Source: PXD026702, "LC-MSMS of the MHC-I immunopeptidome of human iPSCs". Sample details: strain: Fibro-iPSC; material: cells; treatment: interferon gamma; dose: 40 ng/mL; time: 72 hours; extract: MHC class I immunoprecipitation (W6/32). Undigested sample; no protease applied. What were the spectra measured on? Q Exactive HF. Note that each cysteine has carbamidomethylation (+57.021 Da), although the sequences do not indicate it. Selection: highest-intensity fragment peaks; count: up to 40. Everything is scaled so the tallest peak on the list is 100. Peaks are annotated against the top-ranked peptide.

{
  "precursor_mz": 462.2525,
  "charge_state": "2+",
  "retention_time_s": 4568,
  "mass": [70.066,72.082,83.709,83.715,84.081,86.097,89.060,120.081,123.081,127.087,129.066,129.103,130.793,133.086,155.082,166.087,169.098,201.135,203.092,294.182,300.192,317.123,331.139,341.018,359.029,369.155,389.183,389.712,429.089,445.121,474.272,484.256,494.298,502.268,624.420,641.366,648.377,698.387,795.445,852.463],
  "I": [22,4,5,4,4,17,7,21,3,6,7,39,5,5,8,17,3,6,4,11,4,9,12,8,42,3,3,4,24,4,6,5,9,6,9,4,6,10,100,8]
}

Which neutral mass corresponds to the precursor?
Multiplying (m/z − 1.00728) by 2 gives a neutral mass of 922.490 Da.

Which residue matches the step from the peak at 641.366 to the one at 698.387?
For a gap of 57.021, the match is glycine (G), with residue mass 57.021.

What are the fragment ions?
795.445 [y7], 70.066 [immonium P], 120.081 [immonium F], 86.097 [immonium L/I], 166.087 [y1], 294.182 [y2], 698.387 [y6], 494.298 [y4], 155.082 [internal GP], 852.463 [y8], 129.066 [b2], 127.087 [internal GP-CO], 502.268 [internal PGFSL], 641.366 [y5], 84.081 [immonium K-NH3], 389.712 [y7-NH3++], 389.183 [internal PGFS]

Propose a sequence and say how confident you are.
AGPGFSLKF - very strong, 99%